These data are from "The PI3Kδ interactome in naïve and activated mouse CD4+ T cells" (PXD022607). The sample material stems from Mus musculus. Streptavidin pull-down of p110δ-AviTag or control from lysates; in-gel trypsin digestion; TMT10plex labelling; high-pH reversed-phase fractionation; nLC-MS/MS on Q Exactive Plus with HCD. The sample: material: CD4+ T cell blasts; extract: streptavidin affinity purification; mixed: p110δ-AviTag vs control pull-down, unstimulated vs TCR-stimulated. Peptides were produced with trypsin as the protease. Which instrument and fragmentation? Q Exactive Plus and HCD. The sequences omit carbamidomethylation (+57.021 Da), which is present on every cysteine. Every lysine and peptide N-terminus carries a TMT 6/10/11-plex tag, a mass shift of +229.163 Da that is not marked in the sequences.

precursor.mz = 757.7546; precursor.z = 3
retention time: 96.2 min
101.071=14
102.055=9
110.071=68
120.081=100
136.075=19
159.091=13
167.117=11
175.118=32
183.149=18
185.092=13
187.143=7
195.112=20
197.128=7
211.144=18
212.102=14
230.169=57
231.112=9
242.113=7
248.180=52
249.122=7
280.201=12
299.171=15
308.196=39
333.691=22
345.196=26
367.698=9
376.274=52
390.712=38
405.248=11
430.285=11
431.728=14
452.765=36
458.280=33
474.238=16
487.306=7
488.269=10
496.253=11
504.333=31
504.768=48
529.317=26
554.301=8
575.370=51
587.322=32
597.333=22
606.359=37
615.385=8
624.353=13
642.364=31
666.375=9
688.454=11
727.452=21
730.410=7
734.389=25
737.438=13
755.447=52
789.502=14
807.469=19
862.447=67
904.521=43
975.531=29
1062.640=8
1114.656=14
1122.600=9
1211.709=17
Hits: {"EDLFQIFTTSATLAQK": "98%"}
Calculated monoisotopic mass: 2270.2564 Da
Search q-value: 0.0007
Protein's organism: Mus musculus
Order not fixed by the main ion series: E1-D2, T8-A11
Marked peaks: 376.274 [y1]; 504.333 [y2]; 575.370 [y3]; 688.454 [y4]; 789.502 [y5]; 474.238 [b2]; 587.322 [b3]; 734.389 [b4]; 862.447 [b5]; 975.531 [b6]; 1122.600 [b7]; 487.306 [y2-NH3]; 101.071 [Imm-Q]; 102.055 [Imm-E]; 120.081 [Imm-F]; 230.169 [intact tag]